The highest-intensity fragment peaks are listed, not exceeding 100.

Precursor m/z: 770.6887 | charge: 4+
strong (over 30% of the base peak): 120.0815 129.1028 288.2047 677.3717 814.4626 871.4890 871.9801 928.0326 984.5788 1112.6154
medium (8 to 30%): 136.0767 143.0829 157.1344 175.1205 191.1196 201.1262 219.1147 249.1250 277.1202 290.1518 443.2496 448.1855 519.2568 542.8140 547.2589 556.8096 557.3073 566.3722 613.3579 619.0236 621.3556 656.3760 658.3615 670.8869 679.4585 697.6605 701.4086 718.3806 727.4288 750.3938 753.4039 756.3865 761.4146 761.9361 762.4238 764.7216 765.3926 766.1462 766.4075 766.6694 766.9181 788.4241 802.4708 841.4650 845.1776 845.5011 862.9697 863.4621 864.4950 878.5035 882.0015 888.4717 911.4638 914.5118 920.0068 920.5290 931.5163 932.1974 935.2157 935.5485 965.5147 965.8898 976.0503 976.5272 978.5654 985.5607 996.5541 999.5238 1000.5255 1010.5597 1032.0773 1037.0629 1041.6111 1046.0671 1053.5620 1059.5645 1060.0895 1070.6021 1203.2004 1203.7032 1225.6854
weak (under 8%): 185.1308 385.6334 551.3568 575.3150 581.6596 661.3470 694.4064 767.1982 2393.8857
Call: FEGNVKPGGLLLLNSSLVKVEPQRTDLR 0.99
Mass error: +2.2 ppm | Share of listed intensity explained: 51% | Backbone bonds with an ion: 17 of 27 | Species: Acididesulfobacillus acetoxydans | Observed mass: 3078.726 Da | Order not shown by the fragments: F1-E2, G3-N4, P7-L10, V20-E21, Q23-D26
Peak annotations: y1 175.1205; y2 288.2047; y6 788.4241; y7 2+ 443.2496; y9 2+ 557.3073; y10 2+ 621.3556; y11 2+ 670.8869; y12 2+ 727.4288; y14 2+ 814.4626; y15 2+ 871.4890; y16 2+ 928.0326; y16 3+ 619.0236; y17 2+ 984.5788; y18 3+ 694.4064; y22 2+ 1203.2004; y22 3+ 802.4708; y23 3+ 845.1776; y26 3+ 935.2157; b2 277.1202; b4 448.1855; b5 547.2589; b10 999.5238; b11 1112.6154; b11 2+ 556.8096; b12 1225.6854; b12 2+ 613.3579; b18 2+ 920.0068; b19 3+ 656.3760; b26 3+ 931.5163; y13-H2O 2+ 761.9361; y13-NH3 2+ 762.4238; y15-NH3 2+ 862.9697; y17-NH3 2+ 976.0503; b15-H2O 2+ 761.4146; a2 249.1250; a5 519.2568; internal-SL 201.1262; internal-PGGLLL 551.3568; Imm-F 120.0815; y26 3+ M+1 935.5485; b10 M+1 1000.5255; y22 2+ M+1 1203.7032

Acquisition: Sampled organism(s): Acididesulfobacillus acetoxydans. Protease used: trypsin. Fragment spectra were generated by HCD and measured on Orbitrap Exploris 480.